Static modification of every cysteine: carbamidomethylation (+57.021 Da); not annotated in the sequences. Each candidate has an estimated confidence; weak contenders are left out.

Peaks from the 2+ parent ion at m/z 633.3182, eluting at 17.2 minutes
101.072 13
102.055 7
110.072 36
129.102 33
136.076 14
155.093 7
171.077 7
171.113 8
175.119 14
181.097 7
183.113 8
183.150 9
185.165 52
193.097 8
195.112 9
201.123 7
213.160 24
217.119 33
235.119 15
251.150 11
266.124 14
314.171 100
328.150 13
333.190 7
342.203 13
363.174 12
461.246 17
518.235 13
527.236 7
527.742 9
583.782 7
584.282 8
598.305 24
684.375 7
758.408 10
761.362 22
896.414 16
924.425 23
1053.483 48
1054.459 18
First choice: VIEYYHQSAR
How sure: confident, 99%
Formula: C57H84N16O17 | Precursor mass error: +1.4 ppm | Bonds covered: 8 of 9 | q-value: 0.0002 | Observed mass: 1264.622 Da | Stretches of unproven order: S8-A9
Fragment annotation:
101.072,immonium Q
102.055,immonium E
110.072,immonium H
136.076,immonium Y
175.119,y1
185.165,a2
213.160,b2
266.124,int(HQ)
333.190,y3
342.203,b3
461.246,y4
518.235,y8-H2O++
527.236,y8++
527.742,y8++ iso1
583.782,y9++
584.282,y9++ iso1
598.305,y5
761.362,y6
924.425,y7
1053.483,y8

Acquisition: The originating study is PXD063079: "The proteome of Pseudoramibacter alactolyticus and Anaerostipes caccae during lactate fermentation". The study's record names Anaerostipes caccae and Pseudoramibacter alactolyticus. For digestion, trypsin was used. Note that the data were acquired on Q Exactive with HCD fragmentation.